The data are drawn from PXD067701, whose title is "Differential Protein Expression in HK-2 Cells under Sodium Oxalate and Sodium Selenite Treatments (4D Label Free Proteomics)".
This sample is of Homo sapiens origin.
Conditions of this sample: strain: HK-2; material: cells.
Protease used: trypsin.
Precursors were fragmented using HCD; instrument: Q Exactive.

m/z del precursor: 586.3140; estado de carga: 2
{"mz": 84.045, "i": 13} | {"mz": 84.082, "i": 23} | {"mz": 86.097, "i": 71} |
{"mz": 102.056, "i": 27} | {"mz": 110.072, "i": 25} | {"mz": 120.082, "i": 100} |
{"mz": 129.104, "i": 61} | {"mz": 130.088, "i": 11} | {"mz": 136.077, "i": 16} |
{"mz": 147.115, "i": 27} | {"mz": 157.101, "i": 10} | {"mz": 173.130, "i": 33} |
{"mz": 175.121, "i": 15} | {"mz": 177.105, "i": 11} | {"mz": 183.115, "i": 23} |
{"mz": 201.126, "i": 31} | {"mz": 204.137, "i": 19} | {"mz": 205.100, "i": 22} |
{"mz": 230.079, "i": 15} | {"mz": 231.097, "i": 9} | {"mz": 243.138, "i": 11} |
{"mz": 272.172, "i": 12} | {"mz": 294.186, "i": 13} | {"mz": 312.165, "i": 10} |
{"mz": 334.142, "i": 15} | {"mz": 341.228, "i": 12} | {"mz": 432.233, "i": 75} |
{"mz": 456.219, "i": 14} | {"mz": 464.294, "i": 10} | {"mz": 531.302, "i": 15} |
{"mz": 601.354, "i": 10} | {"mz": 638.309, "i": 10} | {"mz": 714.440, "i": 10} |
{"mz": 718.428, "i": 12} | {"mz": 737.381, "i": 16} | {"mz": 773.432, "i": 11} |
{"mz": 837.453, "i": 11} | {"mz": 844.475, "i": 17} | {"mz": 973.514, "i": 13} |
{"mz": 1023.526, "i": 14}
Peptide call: NDEVIHGIFK - very likely, 85%
Molecular formula: C53H82N14O16
Calculated monoisotopic mass: 1170.6033 Da
Error: +8.6 ppm
Bonds covered: 6 of 9
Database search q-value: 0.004
Protein match: Transportin-3 (TNPO3, Q9Y5L0)
Residues: 357-366
Organism: Homo sapiens
Neutral mass: 1170.613 Da
Fragment matches: {"120.082": "F immonium", "86.097": "L/I immonium", "129.104": "y1-H2O", "102.056": "E immonium", "147.115": "y1", "110.072": "H immonium", "84.082": "K-NH3 immonium", "230.079": "b2", "294.186": "y2", "84.045": "E-H2O immonium", "130.088": "y1-NH3", "714.440": "y6", "601.354": "y5", "464.294": "y4"}